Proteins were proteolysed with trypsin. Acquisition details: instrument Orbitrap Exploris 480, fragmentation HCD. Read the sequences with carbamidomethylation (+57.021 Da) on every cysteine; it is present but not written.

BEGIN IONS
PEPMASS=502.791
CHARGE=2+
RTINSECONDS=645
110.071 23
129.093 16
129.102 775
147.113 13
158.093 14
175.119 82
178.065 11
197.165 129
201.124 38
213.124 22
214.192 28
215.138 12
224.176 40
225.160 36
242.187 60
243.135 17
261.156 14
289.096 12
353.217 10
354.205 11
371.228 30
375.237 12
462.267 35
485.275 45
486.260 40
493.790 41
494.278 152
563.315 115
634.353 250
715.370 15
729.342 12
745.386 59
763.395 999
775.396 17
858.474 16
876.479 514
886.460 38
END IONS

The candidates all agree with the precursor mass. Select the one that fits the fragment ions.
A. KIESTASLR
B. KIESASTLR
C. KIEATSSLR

C

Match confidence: very high
Assignments: 158.093 (y(1)-NH3), 175.119 (y(1)), 201.124 (int. SL), 213.124 (b(4)-NH3++), 214.192 (a(2)), 215.138 (int. IE-CO), 224.176 (b(2)-H2O), 225.160 (b(2)-NH3), 242.187 (b(2)), 243.135 (int. IE), 353.217 (b(3)-H2O), 354.205 (b(3)-NH3), 371.228 (b(3)), 375.237 (y(3)), 462.267 (y(4)), 493.790 (prec-H2O++), 494.278 (prec-NH3++), 563.315 (y(5)), 634.353 (y(6)), 745.386 (y(7)-H2O), 763.395 (y(7)), 858.474 (y(8)-H2O), 876.479 (y(8))